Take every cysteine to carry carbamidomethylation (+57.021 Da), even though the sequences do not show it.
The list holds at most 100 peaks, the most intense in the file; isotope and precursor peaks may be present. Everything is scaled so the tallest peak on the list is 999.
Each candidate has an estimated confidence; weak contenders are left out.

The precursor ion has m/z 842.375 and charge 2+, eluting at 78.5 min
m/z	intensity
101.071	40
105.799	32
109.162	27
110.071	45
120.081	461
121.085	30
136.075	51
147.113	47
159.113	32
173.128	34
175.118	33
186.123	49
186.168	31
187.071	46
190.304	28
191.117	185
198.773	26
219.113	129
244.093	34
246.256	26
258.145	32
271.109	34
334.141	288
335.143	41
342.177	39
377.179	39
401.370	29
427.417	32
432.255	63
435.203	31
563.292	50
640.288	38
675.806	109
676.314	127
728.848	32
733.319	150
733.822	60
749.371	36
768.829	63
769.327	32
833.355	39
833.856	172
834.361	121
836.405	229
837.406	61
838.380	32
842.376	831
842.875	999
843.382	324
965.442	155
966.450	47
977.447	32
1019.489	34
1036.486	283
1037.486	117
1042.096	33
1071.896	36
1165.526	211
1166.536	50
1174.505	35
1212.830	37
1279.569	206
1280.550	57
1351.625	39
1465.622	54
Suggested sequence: FADANEAESWMREK, probability 99%
PTMs: none
Monoisotopic mass: 1682.7359 Da
Share of listed intensity explained: 83%
Cleavages seen: 12 of 13
Protein's organism: Homo sapiens
Observed mass: 1682.735 Da
Residues whose order the peaks leave open: R12-E13
Peak annotations:
120.081 imm(F)
121.085 imm(F) 13C
147.113 y1
187.071 AD internal
191.117 a2
219.113 b2
244.093 NE internal
258.145 y2-H2O
334.141 b3
335.143 b3 13C
432.255 y3
563.292 y4
640.288 y10 2+
675.806 y11 2+
733.319 y12 2+
733.822 y12 2+ 13C
749.371 y5
768.829 y13 2+
769.327 y13 2+ 13C
833.856 parent-NH3 2+
834.361 parent-NH3 2+ 13C
836.405 y6
837.406 y6 13C
842.376 parent 2+
842.875 parent 2+ 13C
843.382 parent 2+ 13C2
965.442 y7
966.450 y7 13C
1036.486 y8
1037.486 y8 13C
1165.526 y9
1166.536 y9 13C
1279.569 y10
1465.622 y12

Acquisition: The sample material stems from Homo sapiens. Experimental condition: method: Q Exactive, LC-MS/MS. Fragmentation used: HCD.